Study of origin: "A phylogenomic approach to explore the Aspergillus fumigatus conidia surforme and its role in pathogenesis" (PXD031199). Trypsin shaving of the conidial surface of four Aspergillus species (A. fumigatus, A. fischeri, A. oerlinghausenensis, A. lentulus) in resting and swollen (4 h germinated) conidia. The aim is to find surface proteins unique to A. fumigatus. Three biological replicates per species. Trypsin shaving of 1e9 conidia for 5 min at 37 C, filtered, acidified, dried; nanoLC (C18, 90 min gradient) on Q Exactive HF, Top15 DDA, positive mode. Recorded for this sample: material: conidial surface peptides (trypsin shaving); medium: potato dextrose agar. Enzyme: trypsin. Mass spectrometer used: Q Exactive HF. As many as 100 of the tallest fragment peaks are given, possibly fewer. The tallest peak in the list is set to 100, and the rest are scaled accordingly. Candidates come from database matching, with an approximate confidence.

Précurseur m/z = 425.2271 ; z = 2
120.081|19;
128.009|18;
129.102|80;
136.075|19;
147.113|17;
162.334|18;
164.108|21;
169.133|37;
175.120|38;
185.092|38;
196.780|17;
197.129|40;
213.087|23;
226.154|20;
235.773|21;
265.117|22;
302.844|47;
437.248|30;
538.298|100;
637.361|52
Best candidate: DPVTYVR
Conf.: 0.95
Modifications: none
Molecular formula: C38H60N10O12
Monoisotopic mass: 848.4392 Da
Mass error: +0.5 ppm
Share of listed intensity explained: 59%
Backbone bonds with an ion: 4 of 6
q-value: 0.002
Neutral mass: 848.440 Da
Cleavage: one end was not made by the enzyme
What each peak is: 538.298 [y4] | 637.361 [y5] | 197.129 [internal-PV] | 175.120 [y1] | 185.092 [a2] | 169.133 [internal-PV-CO] | 437.248 [y3] | 213.087 [b2] | 265.117 [internal-TY] | 136.075 [imm Y]